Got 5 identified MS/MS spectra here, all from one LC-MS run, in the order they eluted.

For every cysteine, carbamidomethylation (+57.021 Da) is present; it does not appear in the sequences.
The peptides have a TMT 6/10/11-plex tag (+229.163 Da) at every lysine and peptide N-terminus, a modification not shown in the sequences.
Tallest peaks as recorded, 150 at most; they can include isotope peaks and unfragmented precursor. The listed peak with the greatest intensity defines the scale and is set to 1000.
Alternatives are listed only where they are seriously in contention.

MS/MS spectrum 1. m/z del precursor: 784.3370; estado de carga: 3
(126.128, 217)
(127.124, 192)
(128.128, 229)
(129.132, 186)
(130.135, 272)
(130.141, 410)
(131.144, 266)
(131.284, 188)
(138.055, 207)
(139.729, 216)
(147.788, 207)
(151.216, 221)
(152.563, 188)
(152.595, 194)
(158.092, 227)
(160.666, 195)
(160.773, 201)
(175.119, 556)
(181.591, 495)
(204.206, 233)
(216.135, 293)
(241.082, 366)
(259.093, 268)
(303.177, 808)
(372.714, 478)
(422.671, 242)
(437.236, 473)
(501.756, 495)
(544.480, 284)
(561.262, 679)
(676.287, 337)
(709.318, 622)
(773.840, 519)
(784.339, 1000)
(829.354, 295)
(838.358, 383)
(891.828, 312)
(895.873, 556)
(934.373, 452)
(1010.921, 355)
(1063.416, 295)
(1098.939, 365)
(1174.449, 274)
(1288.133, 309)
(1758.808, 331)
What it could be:
#1 QREEEEEEEEEDEEQR (confidence 0.90)
Fragment annotation:
* 126.13 = reporter
* 127.12 = reporter
* 128.13 = reporter
* 129.13 = reporter
* 130.14 = reporter
* 130.14 = reporter
* 131.14 = reporter
* 158.09 = y1-NH3
* 175.12 = y1
* 241.08 = internal EE-H2O
* 259.09 = internal EE
* 303.18 = y2
* 561.26 = y4
* 676.29 = y5
* 709.32 = b9(2+)
* 773.84 = b10(2+)
* 784.34 = parent(3+)
* 829.35 = b11-H2O(2+)
* 838.36 = b11(2+)
* 895.87 = b12(2+)
* 934.37 = y7
* 1063.42 = y8
* 1174.45 = y9-H2O

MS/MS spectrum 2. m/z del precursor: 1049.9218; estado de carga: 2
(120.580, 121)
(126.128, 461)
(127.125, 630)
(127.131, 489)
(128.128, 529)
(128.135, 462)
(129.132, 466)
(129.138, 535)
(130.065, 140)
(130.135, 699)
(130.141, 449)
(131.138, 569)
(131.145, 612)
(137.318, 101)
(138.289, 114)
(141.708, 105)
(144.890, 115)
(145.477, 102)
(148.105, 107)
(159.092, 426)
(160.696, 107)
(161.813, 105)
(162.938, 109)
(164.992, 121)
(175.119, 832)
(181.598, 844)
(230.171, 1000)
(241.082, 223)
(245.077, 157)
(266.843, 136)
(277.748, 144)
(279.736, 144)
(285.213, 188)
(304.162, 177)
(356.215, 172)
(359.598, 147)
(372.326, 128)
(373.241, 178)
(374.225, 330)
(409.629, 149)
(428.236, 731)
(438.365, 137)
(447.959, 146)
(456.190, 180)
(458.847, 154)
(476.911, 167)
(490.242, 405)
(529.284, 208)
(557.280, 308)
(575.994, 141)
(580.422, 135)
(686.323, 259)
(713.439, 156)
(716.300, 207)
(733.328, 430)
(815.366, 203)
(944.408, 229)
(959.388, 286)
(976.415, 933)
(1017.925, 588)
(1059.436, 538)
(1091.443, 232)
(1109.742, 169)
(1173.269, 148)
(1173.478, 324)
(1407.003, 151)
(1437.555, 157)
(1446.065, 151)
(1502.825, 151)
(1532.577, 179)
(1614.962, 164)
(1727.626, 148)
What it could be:
#1 M(+15.99)DEEEEDNEGGEWER (confidence 0.90)
Fragment annotation:
* 126.13 = reporter
* 127.13 = reporter
* 127.13 = reporter
* 128.13 = reporter
* 128.14 = reporter
* 129.13 = reporter
* 129.14 = reporter
* 130.14 = reporter
* 130.14 = reporter
* 131.14 = reporter
* 131.15 = reporter
* 159.09 = Imm-W
* 175.12 = y1
* 230.17 = cleaved tag
* 304.16 = y2
* 428.24 = b2-CH4SO
* 490.24 = y3
* 557.28 = b3-CH4SO
* 686.32 = b4-CH4SO
* 716.30 = y6-NH3
* 733.33 = y6
* 815.37 = b5-CH4SO
* 944.41 = b6-CH4SO
* 959.39 = y8-NH3
* 976.42 = y8
* 1017.93 = parent-CH4SO(2+)
* 1059.44 = b7-CH4SO
* 1091.44 = y9
* 1173.48 = b8-CH4SO

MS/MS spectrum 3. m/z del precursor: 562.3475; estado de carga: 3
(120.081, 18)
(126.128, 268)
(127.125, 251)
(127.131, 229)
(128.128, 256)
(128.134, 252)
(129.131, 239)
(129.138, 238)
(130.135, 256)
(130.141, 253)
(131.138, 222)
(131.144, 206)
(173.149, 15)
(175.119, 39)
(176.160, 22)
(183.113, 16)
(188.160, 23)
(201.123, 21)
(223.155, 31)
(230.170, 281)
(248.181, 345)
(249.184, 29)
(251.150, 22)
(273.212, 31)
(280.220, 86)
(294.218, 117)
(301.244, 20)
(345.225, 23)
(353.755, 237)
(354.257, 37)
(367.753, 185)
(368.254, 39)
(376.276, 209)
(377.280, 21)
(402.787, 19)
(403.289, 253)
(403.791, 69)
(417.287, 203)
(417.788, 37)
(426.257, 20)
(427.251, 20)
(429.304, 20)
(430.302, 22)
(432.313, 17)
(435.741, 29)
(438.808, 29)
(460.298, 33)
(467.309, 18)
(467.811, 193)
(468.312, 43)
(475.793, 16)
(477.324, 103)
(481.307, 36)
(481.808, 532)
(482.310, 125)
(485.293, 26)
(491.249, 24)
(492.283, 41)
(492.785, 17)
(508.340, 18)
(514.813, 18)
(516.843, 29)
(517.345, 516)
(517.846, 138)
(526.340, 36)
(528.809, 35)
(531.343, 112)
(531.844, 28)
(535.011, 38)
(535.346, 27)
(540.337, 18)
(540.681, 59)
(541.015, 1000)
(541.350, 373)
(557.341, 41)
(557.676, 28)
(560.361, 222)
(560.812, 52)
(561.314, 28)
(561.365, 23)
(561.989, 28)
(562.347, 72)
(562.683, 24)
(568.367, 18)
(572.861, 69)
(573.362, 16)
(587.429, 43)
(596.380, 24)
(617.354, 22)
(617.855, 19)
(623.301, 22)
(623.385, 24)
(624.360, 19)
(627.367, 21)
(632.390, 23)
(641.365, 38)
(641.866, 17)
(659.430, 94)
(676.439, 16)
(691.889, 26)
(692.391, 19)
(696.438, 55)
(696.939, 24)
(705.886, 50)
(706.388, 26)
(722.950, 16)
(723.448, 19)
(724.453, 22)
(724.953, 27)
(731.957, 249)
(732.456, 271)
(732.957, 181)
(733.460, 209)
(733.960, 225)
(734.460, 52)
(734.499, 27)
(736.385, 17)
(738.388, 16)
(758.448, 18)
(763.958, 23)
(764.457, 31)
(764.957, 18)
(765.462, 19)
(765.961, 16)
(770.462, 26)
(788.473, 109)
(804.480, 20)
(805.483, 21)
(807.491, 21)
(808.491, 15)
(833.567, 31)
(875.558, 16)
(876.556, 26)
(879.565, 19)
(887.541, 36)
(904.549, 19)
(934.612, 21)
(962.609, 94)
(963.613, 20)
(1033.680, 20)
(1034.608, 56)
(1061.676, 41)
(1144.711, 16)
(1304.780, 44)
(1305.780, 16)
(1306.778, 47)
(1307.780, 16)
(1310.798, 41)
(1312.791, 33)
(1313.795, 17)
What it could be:
#1 KFVEVM(+15.99)TK (confidence 0.99)
Fragment annotation:
* 120.08 = Imm-F
* 126.13 = reporter
* 127.13 = reporter
* 127.13 = reporter
* 128.13 = reporter
* 128.13 = reporter
* 129.13 = reporter
* 129.14 = reporter
* 130.14 = reporter
* 130.14 = reporter
* 131.14 = reporter
* 131.14 = reporter
* 230.17 = cleaved tag
* 294.22 = b1(2+)
* 367.75 = b2(2+)
* 368.25 = b2(2+) 13C
* 376.28 = y1
* 377.28 = y1 13C
* 417.29 = b3(2+)
* 417.79 = b3(2+) 13C
* 460.30 = y2-NH3
* 477.32 = y2
* 481.81 = b4(2+)
* 482.31 = b4(2+) 13C
* 531.34 = b5(2+)
* 531.84 = b5(2+) 13C
* 541.02 = parent-CH4SO(3+)
* 541.35 = parent-CH4SO(3+) 13C
* 560.36 = y3-CH4SO
* 561.37 = y3-CH4SO 13C
* 562.35 = parent(3+)
* 562.68 = parent(3+) 13C
* 587.43 = b1
* 624.36 = y3
* 659.43 = y4-CH4SO
* 734.50 = b2
* 788.47 = y5-CH4SO
* 833.57 = b3
* 887.54 = y6-CH4SO
* 934.61 = a4
* 962.61 = b4
* 963.61 = b4 13C
* 1033.68 = a5
* 1034.61 = y7-CH4SO
* 1061.68 = b5
* 1144.71 = b6-CH4SO

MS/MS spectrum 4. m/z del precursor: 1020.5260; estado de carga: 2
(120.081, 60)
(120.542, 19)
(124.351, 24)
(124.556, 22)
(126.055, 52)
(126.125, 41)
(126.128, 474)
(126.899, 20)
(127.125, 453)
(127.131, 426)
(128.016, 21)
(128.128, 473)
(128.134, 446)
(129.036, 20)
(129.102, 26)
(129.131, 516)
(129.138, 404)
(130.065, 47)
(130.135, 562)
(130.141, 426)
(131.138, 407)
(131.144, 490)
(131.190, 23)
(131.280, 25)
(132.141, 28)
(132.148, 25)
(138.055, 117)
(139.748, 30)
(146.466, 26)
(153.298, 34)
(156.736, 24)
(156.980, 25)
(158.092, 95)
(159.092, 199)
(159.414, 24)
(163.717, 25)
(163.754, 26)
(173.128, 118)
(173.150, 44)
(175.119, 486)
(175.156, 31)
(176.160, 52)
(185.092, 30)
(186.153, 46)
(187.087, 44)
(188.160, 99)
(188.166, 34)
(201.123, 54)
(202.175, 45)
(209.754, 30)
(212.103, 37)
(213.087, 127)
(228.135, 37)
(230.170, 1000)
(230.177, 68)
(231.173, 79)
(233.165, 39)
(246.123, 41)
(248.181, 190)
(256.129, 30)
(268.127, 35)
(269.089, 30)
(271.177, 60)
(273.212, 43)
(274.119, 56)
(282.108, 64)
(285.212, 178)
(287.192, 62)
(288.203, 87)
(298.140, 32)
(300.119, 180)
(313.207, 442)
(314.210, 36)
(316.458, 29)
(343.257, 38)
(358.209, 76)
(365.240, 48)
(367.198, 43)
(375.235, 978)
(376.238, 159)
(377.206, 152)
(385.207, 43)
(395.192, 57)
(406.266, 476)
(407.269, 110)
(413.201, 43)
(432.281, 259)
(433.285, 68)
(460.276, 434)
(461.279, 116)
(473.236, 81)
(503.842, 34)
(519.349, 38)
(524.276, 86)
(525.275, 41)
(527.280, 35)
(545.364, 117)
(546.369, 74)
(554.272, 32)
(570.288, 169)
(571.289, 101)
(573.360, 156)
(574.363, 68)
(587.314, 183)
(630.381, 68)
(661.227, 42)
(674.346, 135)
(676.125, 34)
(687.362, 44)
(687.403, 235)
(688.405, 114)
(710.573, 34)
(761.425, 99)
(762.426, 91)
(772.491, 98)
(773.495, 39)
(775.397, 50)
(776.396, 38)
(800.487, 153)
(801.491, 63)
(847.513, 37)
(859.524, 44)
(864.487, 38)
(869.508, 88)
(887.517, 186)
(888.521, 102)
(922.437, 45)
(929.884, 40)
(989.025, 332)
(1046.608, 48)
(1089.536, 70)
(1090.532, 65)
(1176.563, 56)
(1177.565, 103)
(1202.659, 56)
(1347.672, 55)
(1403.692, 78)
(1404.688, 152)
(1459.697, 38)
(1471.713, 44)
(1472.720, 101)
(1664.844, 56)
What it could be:
#1 M(+15.99)FIGGLSWQTSPDSLR (confidence 0.99)
Fragment annotation:
* 120.08 = Imm-F
* 126.13 = reporter
* 126.13 = reporter
* 127.13 = reporter
* 127.13 = reporter
* 128.13 = reporter
* 128.13 = reporter
* 129.13 = reporter
* 129.14 = reporter
* 130.14 = reporter
* 130.14 = reporter
* 131.14 = reporter
* 131.14 = reporter
* 158.09 = y1-NH3
* 159.09 = Imm-W
* 175.12 = y1
* 228.14 = internal IGG
* 230.17 = cleaved tag
* 231.17 = cleaved tag 13C
* 271.18 = y2-NH3
* 282.11 = internal SPD-H2O
* 288.20 = y2
* 300.12 = internal SPD
* 358.21 = y3-NH3
* 375.24 = y3
* 376.24 = y3 13C
* 377.21 = b1
* 413.20 = internal PDSL
* 460.28 = b2-CH4SO
* 461.28 = b2-CH4SO 13C
* 473.24 = y4-NH3
* 524.28 = b2
* 525.28 = b2 13C
* 570.29 = y5-NH3
* 571.29 = y5-NH3 13C
* 573.36 = b3-CH4SO
* 574.36 = b3-CH4SO 13C
* 587.31 = y5
* 630.38 = b4-CH4SO
* 674.35 = y6
* 687.40 = b5-CH4SO
* 688.41 = b5-CH4SO 13C
* 775.40 = y7
* 776.40 = y7 13C
* 800.49 = b6-CH4SO
* 801.49 = b6-CH4SO 13C
* 864.49 = b6
* 887.52 = b7-CH4SO
* 888.52 = b7-CH4SO 13C
* 1089.54 = y9
* 1090.53 = y9 13C
* 1176.56 = y10
* 1403.69 = y13

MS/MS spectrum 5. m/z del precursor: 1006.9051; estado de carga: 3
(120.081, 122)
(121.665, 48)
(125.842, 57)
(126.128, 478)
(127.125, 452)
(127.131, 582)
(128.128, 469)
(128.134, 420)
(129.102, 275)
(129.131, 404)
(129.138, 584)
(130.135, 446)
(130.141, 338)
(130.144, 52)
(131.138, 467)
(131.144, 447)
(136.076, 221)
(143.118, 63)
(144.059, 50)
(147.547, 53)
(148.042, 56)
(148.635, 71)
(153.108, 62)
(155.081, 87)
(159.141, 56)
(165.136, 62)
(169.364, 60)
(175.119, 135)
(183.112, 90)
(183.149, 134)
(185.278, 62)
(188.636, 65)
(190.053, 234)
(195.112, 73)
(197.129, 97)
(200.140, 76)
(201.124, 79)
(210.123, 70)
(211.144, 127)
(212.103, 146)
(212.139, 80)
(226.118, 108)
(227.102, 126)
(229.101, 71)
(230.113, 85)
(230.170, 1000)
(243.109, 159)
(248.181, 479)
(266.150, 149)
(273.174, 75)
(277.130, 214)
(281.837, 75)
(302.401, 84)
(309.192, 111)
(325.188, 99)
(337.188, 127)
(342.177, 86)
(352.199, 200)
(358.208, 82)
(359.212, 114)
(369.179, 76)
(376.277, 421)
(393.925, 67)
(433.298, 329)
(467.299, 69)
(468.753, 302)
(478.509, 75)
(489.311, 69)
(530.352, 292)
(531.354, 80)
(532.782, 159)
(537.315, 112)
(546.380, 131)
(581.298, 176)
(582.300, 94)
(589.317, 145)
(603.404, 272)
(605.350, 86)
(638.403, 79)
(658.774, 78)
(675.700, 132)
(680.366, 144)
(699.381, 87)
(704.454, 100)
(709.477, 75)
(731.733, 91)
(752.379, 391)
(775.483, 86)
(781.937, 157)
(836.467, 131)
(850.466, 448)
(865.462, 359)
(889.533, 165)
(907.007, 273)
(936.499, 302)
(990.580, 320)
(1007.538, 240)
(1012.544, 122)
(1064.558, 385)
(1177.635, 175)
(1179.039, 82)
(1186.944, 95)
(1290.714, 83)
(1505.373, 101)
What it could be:
#1 SGQSYLAAGLLQNQVAVVTGGATGIGK (confidence 0.99)
Fragment annotation:
* 126.13 = reporter
* 127.13 = reporter
* 127.13 = reporter
* 128.13 = reporter
* 128.13 = reporter
* 129.13 = reporter
* 129.14 = reporter
* 130.14 = reporter
* 130.14 = reporter
* 130.14 = reporter
* 131.14 = reporter
* 131.14 = reporter
* 136.08 = Imm-Y
* 212.10 = internal GAT-H2O
* 230.11 = internal GAT
* 230.17 = cleaved tag
* 342.18 = internal NQV
* 376.28 = y1
* 433.30 = y2
* 546.38 = y3
* 589.32 = b4
* 603.40 = y4
* 704.45 = y5
* 752.38 = b5
* 775.48 = y6
* 865.46 = b6
* 889.53 = y8
* 936.50 = b7
* 990.58 = y9
* 1064.56 = b9
* 1177.64 = b10
* 1290.71 = b11

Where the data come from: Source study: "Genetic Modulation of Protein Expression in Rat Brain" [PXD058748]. The biological source of the sample is Rattus norvegicus. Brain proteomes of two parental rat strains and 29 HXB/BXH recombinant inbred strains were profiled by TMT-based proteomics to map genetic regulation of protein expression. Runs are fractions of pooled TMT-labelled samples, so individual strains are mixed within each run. Conditions of this sample: material: whole brain. The protease here was trypsin. The peptide ions were fragmented by HCD; the mass spectrometer was Orbitrap Fusion.